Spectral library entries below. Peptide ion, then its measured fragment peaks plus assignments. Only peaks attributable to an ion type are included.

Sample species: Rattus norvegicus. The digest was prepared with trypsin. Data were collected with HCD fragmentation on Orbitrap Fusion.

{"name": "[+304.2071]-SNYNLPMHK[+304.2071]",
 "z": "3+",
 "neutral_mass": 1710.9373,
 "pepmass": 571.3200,
 "mass_to_charge": [136.076,201.105,229.101,250.119,269.107,278.113,294.693,305.214,360.213,364.251,366.159,392.246,408.740,451.320,478.295,488.280,506.289,588.379,641.358,669.352,719.419,755.400,783.395,816.472,868.484,896.479,929.556,993.533,1124.575],
 "i": [45,13,4,3,6,8,90,26,18,4,6,14,26,90,5,3,78,58,17,60,21,14,100,56,12,38,3,4,5],
 "ion": ["imm. Y","int. PM-CO","int. PM","int. NY-CO","int. MH","int. NY","y2^2","whole tag","y3^2","a1","int. PMH","b1","y4^2","y1","a2","b2-H2O","b2","y2","a3","b3","y3","a4","b4","y4","a5","b5","y5","b6","b7"]}
ID confidence: 99%